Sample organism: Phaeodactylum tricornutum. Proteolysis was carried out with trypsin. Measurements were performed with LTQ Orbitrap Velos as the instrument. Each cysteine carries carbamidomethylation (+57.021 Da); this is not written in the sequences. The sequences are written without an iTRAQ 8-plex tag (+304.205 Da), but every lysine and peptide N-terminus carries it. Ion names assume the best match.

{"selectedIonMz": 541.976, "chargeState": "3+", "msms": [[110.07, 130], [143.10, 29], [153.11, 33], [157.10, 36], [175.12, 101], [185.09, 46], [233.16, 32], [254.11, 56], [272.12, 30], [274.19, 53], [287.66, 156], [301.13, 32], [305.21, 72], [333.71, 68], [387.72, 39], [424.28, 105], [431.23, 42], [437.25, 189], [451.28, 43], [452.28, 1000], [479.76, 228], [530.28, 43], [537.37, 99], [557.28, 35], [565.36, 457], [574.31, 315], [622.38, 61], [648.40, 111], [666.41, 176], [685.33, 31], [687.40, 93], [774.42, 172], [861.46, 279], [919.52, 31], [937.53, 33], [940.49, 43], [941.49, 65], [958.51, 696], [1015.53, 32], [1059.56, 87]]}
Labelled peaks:
mz,ion
175.12,y1
274.19,y2
437.25,y3
574.31,y4
287.66,y4^2
687.40,y5
774.42,y6
387.72,y6^2
861.46,y7
431.23,y7^2
958.51,y8
479.76,y8^2
1059.56,y9
530.28,y9^2
452.28,b1
565.36,b2
666.41,b3
937.53,b6
557.28,y4-NH3
940.49,y8-H2O
941.49,y8-NH3
648.40,b3-H2O
919.52,b6-H2O
424.28,a1
537.37,a2
157.10,internal PS-CO
185.09,internal PS
254.11,internal PSS-H2O
272.12,internal PSS
301.13,internal HY
685.33,internal PSSLHY
110.07,immonium H
Sequence: FITPSSLHYVR - 0.99
Molecular formula: C69[13C]7H118N19[15N]O19; Matched intensity: 93%; Bond coverage: 10 of 10; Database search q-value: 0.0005; Protein match: Nitrate reductase (Q5EZ46); Protein positions: 121-131; Species: Phaeodactylum tricornutum; Order not shown by the fragments: none